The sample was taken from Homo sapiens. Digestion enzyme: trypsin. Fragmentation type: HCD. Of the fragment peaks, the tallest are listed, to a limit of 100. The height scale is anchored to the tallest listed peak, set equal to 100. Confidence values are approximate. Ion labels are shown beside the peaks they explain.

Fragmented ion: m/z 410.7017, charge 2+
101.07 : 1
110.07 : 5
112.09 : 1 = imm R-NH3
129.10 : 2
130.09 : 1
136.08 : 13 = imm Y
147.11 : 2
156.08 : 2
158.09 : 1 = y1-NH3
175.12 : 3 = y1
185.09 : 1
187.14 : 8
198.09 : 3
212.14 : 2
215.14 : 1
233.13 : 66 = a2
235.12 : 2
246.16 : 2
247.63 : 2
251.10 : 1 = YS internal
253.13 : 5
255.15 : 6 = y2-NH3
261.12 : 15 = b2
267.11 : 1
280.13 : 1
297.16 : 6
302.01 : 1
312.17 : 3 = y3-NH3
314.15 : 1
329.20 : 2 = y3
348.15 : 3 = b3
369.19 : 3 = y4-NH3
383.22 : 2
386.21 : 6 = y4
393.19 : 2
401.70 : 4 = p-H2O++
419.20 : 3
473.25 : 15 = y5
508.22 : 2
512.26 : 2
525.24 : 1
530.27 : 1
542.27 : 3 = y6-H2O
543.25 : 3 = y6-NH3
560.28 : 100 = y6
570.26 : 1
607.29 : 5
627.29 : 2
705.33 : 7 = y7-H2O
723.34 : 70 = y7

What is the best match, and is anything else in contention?
PYSSGGPR (confidence 0.99)

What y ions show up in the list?
y1, y3, y4, y5, y6 and y7.